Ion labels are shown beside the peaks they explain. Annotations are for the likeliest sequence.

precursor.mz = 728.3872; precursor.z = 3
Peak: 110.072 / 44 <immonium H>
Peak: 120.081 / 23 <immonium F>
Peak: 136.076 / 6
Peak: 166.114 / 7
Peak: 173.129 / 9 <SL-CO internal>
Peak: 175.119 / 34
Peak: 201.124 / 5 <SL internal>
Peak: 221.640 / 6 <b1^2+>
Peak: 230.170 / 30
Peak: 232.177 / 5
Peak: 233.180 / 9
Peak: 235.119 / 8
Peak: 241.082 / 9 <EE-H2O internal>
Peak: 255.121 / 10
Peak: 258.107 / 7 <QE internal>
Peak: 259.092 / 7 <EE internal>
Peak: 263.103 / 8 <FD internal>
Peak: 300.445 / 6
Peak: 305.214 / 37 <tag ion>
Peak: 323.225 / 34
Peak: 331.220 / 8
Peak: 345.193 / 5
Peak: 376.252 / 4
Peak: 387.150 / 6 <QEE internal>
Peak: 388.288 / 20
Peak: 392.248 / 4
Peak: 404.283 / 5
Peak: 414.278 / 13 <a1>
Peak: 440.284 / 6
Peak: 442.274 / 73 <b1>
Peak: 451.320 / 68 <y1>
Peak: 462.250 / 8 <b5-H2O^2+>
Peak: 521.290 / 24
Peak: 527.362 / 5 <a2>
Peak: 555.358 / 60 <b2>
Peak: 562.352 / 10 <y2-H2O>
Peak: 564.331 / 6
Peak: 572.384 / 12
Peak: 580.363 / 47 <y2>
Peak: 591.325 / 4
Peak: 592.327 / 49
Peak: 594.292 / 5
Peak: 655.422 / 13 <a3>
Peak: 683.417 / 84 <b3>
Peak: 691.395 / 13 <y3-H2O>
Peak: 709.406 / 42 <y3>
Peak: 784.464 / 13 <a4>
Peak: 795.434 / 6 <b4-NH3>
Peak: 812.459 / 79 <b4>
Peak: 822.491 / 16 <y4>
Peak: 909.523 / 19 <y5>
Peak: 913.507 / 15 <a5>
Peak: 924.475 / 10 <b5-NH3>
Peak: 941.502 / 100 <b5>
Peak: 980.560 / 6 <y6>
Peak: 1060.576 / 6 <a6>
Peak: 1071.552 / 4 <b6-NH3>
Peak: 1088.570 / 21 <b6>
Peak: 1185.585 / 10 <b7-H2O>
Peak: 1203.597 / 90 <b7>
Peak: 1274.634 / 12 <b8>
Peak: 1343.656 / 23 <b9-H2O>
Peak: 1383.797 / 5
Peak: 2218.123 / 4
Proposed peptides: {"(tmtpro)-HLQEEFDASLEEK(tmtpro)": "high"}
PTMs: a TMTpro tag on the N-terminus and a TMTpro tag on K13; Precursor mass error: -0.2 ppm; Backbone bonds with an ion: 12 of 12; Protein: Golgin subfamily A member 4 (GOLGA4, Q13439); Observed mass: 2182.140 Da; Residues whose order the peaks leave open: none

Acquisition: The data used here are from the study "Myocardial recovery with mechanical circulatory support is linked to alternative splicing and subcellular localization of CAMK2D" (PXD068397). Sample from Homo sapiens. Protein digestion was performed with trypsin. Spectrometer: Q Exactive HF-X. Peaks come from MaxQuant's processed lists, in which most multiply charged fragments are given as 1+.